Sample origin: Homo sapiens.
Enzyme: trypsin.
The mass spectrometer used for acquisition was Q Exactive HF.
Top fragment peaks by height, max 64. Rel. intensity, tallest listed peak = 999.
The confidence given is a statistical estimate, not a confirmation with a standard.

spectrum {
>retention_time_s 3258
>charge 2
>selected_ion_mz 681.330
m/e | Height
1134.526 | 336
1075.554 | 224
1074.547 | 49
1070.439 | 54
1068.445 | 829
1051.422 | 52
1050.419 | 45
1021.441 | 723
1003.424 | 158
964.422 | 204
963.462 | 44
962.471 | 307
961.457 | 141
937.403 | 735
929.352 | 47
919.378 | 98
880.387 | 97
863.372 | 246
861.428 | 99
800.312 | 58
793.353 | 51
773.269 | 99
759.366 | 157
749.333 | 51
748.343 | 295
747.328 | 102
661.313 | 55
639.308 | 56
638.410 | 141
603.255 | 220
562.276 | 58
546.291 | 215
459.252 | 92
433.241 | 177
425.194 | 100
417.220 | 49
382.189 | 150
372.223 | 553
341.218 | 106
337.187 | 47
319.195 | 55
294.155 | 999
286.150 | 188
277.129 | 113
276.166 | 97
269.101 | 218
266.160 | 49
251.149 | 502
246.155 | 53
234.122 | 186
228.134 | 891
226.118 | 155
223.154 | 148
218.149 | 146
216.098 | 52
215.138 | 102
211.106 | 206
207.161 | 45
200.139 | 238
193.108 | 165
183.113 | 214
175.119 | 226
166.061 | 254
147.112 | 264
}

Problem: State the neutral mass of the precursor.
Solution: Multiplying (m/z − 1.00728) by 2 gives a neutral mass of 1360.645 Da.

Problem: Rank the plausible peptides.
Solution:
1. LNLGTDSDSSPQK 0.99

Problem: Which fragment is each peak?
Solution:
228.134	b2
1021.441	y10
372.223	y3
1134.526	y11
748.343	y7
147.112	y1
863.372	y8
200.139	a2
546.291	y5
211.106	b2-NH3
964.422	y9
1003.424	y10-H2O
341.218	b3
459.252	y4
661.313	y6

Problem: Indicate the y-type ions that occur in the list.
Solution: y1, y3, y4, y5, y6, y7, y8, y9, y10 and y11.

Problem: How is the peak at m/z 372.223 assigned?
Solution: At m/z 372.223: y3, corresponding to the last 3 residues (PQK), charge 1+.